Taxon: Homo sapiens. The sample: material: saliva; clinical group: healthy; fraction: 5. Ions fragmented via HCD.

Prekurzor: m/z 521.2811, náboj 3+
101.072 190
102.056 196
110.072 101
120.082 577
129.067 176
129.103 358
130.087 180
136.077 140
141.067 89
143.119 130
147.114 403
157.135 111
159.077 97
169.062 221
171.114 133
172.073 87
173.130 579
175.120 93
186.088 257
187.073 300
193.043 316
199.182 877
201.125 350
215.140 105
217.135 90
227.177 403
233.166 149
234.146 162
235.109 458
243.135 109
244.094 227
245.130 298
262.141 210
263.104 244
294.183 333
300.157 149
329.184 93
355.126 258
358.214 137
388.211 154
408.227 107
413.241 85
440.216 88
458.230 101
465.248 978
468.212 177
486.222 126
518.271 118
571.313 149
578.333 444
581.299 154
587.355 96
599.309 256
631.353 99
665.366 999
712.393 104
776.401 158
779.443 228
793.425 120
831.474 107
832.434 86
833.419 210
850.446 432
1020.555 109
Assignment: LLEGEGLGQSLGNFK
ID confidence: 99%
Other candidates: none
Calculated mass: 1560.8148 Da
Matched intensity: 72%
Bonds covered: 12 of 14
From protein: Tripartite motif-containing protein 29 (TRIM29, Q14134)
Position in protein: 399-413
Identified fragments: {"147.114": "y1 +K", "294.183": "y2 +F", "408.227": "y3 +N", "465.248": "y4 +G", "578.333": "y5 +L", "665.366": "y6 +S", "793.425": "y7 +Q", "850.446": "y8 +G", "1020.555": "y10 +GL", "227.177": "b2 +LL", "413.241": "b4 +EG", "599.309": "b6 +EG", "712.393": "b7 +L", "129.103": "y1-H2O", "130.087": "y1-NH3", "776.401": "y7-NH3", "388.211": "y7-H2O++", "832.434": "y8-H2O", "833.419": "y8-NH3", "581.299": "b6-H2O", "199.182": "a2", "571.313": "a6", "143.119": "int(GL-CO)", "159.077": "int(EG-CO)", "169.062": "int(EG-H2O)", "171.114": "int(GL)", "172.073": "int(GN)", "173.130": "int(SL-CO)", "186.088": "int(GQ)", "187.073": "int(EG)", "201.125": "int(SL)", "215.140": "int(LE-CO)", "243.135": "int(LE)", "244.094": "int(GEG)", "300.157": "int(LEG)", "329.184": "int(QSL)", "101.072": "imm(Q)", "102.056": "imm(E)", "120.082": "imm(F)"}